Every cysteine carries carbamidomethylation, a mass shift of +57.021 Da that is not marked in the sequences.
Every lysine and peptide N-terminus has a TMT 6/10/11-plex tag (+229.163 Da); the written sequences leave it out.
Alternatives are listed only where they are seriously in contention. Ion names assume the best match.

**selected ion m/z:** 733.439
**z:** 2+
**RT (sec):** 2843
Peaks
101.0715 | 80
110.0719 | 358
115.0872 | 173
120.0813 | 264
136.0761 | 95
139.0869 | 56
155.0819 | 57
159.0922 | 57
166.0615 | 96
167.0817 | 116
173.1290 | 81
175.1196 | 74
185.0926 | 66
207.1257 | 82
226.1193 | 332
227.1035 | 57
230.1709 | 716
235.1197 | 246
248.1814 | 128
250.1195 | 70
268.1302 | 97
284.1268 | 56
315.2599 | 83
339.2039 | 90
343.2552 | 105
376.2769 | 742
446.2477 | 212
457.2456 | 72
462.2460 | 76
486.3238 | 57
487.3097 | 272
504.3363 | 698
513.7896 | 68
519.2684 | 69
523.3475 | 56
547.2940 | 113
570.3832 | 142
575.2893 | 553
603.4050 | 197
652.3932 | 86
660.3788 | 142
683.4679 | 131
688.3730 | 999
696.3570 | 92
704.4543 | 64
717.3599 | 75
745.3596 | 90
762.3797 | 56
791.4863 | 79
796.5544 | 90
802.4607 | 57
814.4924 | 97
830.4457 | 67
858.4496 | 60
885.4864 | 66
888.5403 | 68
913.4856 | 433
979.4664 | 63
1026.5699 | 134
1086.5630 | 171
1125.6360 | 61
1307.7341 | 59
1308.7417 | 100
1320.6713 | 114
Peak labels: {"376.2769": "y1", "523.3475": "y2", "652.3932": "y3", "343.2552": "b1", "487.3097": "b3", "814.4924": "b6", "315.2599": "a1", "120.0813": "imm. F", "230.1709": "cleaved tag"}
Interpretation: LGSLVDEFK (confident, 99%)
PTMs: only the fixed ones | Chemical formula: C62[13C]8H114N12[15N]2O19 | Share of listed intensity explained: 23% | Bonds covered: 5 of 8 | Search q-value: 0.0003 | Source protein: X-ray repair cross-complementing protein 6 (XRCC6, P12956) | Taxon: Homo sapiens | Precursor neutral mass: 1464.863 Da | Residues whose order the peaks leave open: G2-S3, L4-D6

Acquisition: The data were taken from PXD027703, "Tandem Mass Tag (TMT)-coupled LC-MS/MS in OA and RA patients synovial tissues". Organism: Homo sapiens. The sample: run type: fraction series; material: synovial tissue; mixed groups: rheumatoid arthritis pools and osteoarthritis pools; extract: high pH reversed-phase peptide fraction. The proteins had been digested by trypsin. Fragmentation by HCD; spectra measured on Q Exactive.